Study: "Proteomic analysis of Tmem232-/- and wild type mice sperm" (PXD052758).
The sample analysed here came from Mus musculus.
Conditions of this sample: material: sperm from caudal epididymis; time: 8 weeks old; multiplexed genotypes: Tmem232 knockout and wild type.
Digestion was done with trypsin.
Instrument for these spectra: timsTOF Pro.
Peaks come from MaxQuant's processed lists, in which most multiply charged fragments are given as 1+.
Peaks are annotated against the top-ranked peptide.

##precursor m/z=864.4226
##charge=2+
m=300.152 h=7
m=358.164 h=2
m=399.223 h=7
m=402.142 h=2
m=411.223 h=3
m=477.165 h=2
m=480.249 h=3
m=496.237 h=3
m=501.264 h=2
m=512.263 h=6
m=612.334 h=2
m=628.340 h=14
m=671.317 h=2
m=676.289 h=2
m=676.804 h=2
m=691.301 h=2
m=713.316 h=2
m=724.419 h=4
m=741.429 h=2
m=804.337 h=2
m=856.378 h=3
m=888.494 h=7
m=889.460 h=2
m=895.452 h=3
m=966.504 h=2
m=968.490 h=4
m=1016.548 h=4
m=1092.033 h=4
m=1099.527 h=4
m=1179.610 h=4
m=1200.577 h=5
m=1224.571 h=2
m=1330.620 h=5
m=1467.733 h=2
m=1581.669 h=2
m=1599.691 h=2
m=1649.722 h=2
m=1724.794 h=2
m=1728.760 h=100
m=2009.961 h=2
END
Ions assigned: {"b3": 300.15, "b4": 399.22, "y3": 411.22, "y4": 512.26, "y6": 724.42, "y8": 968.49, "y9": 1099.53, "y10": 1200.58}
Interpretation: AEVVETMEDLVTYTK (prob. 99%)
Molecular formula: C75H122N16O28S | Monoisotopic mass: 1726.8335 Da | Matched intensity: 17% | Bonds covered: 8 of 14 | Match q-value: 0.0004 | Protein: Vinculin (Vcl, Q64727) | Residues: 148-162 | Protein's organism: Mus musculus | Cleavage: one end was not made by the enzyme